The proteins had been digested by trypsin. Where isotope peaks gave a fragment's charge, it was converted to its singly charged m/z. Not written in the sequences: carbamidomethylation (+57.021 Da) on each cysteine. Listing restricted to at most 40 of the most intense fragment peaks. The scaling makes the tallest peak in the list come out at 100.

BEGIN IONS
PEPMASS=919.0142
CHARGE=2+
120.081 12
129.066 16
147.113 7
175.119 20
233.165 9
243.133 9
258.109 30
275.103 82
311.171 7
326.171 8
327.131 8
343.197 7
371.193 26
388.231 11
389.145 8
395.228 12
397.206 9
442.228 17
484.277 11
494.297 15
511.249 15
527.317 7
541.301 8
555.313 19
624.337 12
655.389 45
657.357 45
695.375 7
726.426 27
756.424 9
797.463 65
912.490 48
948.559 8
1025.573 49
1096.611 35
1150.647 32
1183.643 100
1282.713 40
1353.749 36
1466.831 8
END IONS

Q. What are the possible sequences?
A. {"GAELLAVSALDAAPAVAAAR": "very high, 99%"}

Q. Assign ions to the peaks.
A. 129.066 = b2, 175.119 = y1, 243.133 = EL internal, 258.109 = b3, 311.171 = AAPA internal, 343.197 = a4, 371.193 = b4, 388.231 = y4, 484.277 = b5, 527.317 = a6, 555.313 = b6, 655.389 = y7, 726.426 = y8, 797.463 = y9, 912.490 = y10, 1025.573 = y11, 1096.611 = y12, 1183.643 = y13, 1282.713 = y14, 1353.749 = y15, 1466.831 = y16

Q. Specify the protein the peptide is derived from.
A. Histone deacetylase (LOC118269201, A0A9R0F0S6, Spodoptera frugiperda), residues 848 to 867; number of other genes with the same peptide: 1.

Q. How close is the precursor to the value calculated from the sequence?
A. Calc. m/z 919.0125, error +1.8 ppm.